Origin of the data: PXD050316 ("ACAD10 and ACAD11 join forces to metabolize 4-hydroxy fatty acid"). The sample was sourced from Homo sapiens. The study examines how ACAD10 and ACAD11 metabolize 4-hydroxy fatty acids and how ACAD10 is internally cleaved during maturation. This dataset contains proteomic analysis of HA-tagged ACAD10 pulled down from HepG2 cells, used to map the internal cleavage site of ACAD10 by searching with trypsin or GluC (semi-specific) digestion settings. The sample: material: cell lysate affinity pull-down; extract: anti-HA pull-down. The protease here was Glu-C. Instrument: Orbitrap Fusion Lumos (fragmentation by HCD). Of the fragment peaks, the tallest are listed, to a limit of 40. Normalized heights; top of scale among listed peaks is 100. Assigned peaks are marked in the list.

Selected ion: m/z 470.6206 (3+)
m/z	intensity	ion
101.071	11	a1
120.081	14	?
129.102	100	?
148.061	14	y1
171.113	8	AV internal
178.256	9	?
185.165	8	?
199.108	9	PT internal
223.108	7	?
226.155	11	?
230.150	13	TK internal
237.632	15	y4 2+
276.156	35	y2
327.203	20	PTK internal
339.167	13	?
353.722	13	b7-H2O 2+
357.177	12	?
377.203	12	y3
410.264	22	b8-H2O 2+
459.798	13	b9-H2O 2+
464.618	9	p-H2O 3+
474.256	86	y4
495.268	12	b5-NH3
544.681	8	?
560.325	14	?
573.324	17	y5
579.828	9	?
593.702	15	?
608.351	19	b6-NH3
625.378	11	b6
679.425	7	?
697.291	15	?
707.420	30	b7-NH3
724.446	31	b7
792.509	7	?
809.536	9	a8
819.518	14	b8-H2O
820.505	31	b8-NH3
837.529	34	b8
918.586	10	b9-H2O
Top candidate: QAVRGLVLVPTKE 99%
PTMs: none
Molecular formula: C63H112N18O18
Precursor error: -0.2 ppm
Share of listed intensity explained: 67%
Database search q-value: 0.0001
Protein: Probable ATP-dependent RNA helicase DDX56 (DDX56, Q9NY93)
Species: Homo sapiens
Observed mass: 1408.840 Da
Order not shown by the fragments: Q1-L6